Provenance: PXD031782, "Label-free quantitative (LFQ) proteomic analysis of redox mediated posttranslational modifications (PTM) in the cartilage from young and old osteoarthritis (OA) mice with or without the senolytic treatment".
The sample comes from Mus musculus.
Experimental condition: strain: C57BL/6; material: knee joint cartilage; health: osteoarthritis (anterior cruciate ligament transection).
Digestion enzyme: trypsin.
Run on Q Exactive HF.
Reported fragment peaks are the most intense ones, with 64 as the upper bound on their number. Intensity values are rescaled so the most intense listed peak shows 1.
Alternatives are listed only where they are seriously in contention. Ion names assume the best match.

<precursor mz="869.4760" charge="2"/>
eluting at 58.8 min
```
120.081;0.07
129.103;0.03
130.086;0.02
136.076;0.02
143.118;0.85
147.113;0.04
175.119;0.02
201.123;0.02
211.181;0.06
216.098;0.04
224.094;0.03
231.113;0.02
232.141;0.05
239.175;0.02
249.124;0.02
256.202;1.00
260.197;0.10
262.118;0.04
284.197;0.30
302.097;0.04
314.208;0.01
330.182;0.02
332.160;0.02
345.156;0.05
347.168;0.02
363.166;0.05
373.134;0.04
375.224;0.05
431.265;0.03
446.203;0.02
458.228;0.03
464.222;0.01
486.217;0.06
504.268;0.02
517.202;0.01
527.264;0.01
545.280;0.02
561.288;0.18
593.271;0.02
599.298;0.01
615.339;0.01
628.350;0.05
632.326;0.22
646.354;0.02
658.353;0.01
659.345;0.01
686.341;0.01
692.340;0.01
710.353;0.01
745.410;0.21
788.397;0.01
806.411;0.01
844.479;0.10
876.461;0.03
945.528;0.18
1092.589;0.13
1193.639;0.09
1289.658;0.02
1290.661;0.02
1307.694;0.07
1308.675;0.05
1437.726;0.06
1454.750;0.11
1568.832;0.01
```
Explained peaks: {"147.113": "y1 +K", "260.197": "y2 +L", "375.224": "y3 +D", "504.268": "y4 +E", "561.288": "y5 +G", "632.326": "y6 +A", "745.410": "y7 +L", "844.479": "y8 +V", "945.528": "y9 +T", "1092.589": "y10 +F", "1193.639": "y11 +T", "1307.694": "y12 +N", "1454.750": "y13 +F", "284.197": "b2 +(cam)-LL", "431.265": "b3 +F", "646.354": "b5 +NT", "129.103": "y1-18", "130.086": "y1-17", "1290.661": "y12-17", "1437.726": "y13-17", "628.350": "b5-18", "876.461": "b7-18", "143.118": "a1", "256.202": "a2", "201.123": "int TV", "216.098": "int NT", "231.113": "int TF-18", "249.124": "int TF", "262.118": "int FN", "302.097": "int GED", "314.208": "int TVL", "345.156": "int FNT-18", "363.166": "int FNT", "373.134": "int AGED", "120.081": "immonium F"}
Best hit: (cam)-LLFNTFTVLAGEDLK - 0.65
Precursor neutral mass: 1736.937 Da